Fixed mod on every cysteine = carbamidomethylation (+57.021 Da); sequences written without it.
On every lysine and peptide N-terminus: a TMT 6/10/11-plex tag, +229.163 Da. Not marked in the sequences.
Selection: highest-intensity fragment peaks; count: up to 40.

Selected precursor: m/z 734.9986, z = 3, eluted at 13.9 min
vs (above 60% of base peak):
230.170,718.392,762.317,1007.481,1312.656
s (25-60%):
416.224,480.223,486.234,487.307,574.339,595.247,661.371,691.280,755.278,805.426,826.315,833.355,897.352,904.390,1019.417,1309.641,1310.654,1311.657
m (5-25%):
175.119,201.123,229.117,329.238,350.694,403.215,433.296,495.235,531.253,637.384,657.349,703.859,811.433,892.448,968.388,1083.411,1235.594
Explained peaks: 175.119 -> y1 +R, 480.223 -> y4 +GM(ox)T, 595.247 -> y5 +D, 755.278 -> y6 +C, 826.315 -> y7 +A, 897.352 -> y8 +A, 968.388 -> y9 +A, 1083.411 -> y10 +D, 329.238 -> b1 +V, 487.307 -> b3 +SA, 574.339 -> b4 +S, 661.371 -> b5 +S, 718.392 -> b6 +G, 805.426 -> b7 +S, 892.448 -> b8 +S, 1007.481 -> b9 +D, 1235.594 -> b11 +LD, 416.224 -> y4-CH4SO, 531.253 -> y5-CH4SO, 691.280 -> y6-CH4SO, 762.317 -> y7-CH4SO, 833.355 -> y8-CH4SO, 904.390 -> y9-CH4SO, 1019.417 -> y10-CH4SO, 201.123 -> internal DL-CO, 229.117 -> internal DL, 230.170 -> cleaved tag
Potential peptides:
- VSASSGSSDLDAAACDGM(ox)TR	0.99
PTMs: oxidation on M18; Formula: C82[13C]4H144N25[15N]O37S2; Share of listed intensity explained: 74%; Backbone bonds with an ion: 16 of 19; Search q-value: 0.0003; Measured neutral mass: 2201.974 Da; Order not shown by the fragments: S2-A3, G17-T19

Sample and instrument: Source species: Qipengyuania flava. Digestion of the proteins employed trypsin. Acquired on Q Exactive Plus with HCD.